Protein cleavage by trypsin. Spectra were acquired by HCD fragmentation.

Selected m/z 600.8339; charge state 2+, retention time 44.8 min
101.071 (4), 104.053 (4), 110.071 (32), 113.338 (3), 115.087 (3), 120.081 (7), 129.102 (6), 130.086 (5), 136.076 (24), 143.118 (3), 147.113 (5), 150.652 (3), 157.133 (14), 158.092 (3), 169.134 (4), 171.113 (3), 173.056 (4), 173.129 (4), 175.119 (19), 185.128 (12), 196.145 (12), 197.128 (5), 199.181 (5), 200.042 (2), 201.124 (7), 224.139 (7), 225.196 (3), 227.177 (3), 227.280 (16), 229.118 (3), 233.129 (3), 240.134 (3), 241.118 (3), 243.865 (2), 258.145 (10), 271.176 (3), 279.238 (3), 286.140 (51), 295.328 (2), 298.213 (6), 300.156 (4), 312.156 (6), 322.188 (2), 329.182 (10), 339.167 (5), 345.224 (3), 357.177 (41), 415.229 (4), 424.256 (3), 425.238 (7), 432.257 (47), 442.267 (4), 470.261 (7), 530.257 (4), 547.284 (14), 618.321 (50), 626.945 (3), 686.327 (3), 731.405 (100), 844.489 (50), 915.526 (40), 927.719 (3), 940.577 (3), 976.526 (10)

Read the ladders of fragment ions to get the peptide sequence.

The precursor has m/z 600.8339 and charge 2+, which gives a neutral mass of 1199.653 Da.

y ions: C-terminus first, starting mass water plus a proton (19.018):
y1 175.119: +156.101 = R
y3 345.224: +170.105 = a gap, perhaps A + V, or G + L/I
y4 432.257: +87.033 = S
y5 547.284: +115.027 = D
y6 618.321: +71.037 = A
y7 731.405: +113.084 = L/I
y8 844.489: +113.084 = L/I
y9 915.526: +71.037 = A
Difference between MH+ and the last y ion: 285.13 = a gap, perhaps E + R, or V + W

b-ion ladder, read starting at the N-terminus, from a single proton (1.007):
b2 173.056: +172.049 = a gap, perhaps D + G
b3 286.140: +113.084 = L/I
b4 357.177: +71.037 = A
b5 470.261: +113.084 = L/I

These steps get as far as {172.049}LALLADS{170.105}R, leaving the gaps open. I and L are not distinguished.

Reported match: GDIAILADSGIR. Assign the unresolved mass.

172.049 = GD (calculated 172.048)
170.105 = GI (calculated 170.106)
Whole peptide: calculated 1199.651 Da, measured 1199.653.

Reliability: very high, 99%
Fragment ions:
175.119	y1
345.224	y3
432.257	y4
547.284	y5
618.321	y6
731.405	y7
844.489	y8
915.526	y9
173.056	b2
286.140	b3
357.177	b4
470.261	b5
158.092	y1-NH3
271.176	y2-NH3
415.229	y4-NH3
530.257	y5-NH3
339.167	b4-H2O
258.145	a3
329.182	a4
442.267	a5
143.118	GI-CO internal
157.133	IA-CO internal
171.113	GI internal
185.128	IA internal
199.181	IL-CO internal
201.124	DI-CO internal
227.177	IL internal
229.118	DI internal
298.213	IAI internal
300.156	DIA internal